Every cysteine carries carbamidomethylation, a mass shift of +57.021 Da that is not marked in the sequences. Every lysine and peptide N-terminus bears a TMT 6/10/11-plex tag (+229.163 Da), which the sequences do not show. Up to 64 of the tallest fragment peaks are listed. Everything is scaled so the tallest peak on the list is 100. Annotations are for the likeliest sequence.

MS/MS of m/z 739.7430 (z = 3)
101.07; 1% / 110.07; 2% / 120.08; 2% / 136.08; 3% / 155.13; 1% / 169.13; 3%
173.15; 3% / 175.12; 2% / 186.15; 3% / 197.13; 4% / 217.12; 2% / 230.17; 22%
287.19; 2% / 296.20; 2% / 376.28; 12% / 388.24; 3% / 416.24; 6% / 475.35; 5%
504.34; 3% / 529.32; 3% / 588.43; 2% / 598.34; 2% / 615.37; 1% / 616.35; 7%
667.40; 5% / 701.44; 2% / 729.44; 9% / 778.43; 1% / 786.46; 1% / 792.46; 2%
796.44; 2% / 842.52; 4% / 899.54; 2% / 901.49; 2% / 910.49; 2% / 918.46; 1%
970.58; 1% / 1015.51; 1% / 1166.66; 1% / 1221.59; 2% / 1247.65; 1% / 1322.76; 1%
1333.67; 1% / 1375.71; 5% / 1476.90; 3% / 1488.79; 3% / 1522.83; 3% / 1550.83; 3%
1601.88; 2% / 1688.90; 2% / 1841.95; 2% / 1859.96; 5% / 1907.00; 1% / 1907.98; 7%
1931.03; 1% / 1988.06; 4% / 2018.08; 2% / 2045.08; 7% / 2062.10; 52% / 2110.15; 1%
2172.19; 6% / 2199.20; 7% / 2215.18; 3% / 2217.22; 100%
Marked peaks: nothing assigned
Top candidate: no confident match
Observed mass: 2216.207 Da

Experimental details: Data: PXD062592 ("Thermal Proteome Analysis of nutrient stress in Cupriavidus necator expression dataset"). Organism(s): Cupriavidus necator H16. Conditions of this sample: strain: H16; material: cells. Proteins were proteolysed with trypsin. Run on Q Exactive. Multiply charged fragments may be listed at their singly charged m/z, since the data were charge-deconvoluted.